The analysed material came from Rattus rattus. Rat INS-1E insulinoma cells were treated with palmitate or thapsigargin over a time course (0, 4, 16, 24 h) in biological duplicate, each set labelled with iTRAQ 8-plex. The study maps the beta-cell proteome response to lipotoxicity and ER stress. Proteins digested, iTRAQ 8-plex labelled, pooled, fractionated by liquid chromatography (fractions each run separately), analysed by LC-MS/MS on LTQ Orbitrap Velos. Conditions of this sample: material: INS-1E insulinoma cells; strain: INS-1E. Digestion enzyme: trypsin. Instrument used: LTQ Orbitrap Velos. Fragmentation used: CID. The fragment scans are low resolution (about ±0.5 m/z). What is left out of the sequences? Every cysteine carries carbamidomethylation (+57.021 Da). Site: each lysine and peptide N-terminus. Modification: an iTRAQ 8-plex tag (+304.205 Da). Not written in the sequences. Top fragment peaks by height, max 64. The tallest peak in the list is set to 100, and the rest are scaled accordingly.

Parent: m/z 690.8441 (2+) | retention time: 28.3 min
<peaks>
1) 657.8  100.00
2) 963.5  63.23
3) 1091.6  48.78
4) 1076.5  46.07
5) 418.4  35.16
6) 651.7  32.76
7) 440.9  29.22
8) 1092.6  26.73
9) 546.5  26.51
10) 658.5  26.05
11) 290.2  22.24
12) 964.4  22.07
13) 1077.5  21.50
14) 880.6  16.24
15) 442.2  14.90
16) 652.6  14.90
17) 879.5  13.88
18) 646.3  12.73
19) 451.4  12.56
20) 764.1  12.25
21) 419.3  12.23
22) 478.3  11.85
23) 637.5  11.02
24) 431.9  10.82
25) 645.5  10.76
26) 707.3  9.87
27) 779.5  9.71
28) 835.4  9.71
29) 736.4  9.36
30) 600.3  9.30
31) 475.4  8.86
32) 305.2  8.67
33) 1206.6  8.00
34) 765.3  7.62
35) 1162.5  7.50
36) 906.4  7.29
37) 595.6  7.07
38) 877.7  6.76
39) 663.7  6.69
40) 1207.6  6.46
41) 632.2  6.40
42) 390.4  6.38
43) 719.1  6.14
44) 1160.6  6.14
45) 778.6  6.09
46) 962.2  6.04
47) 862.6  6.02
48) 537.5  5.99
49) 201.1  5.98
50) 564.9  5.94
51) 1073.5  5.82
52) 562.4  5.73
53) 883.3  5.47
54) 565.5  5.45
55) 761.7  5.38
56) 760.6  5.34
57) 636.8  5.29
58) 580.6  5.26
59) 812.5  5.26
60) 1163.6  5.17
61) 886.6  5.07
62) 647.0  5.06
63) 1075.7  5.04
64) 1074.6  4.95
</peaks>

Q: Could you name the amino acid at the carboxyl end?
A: Arginine, R.

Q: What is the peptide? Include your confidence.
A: IGAVNCGDDR (prob. 99%)

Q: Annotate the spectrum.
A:
ion	m/z
y2	290.2
a1	390.4
b1	418.4
b1 iso1	419.3
b2	475.4
b3	546.5
b4	645.5
y6	736.4
y7	835.4
y8	906.4
y9	963.5
y9 iso1	964.4
b8-H2O	1073.5
b8	1091.6
b8 iso1	1092.6
b9	1206.6
b9 iso1	1207.6

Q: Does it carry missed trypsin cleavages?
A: No site was missed.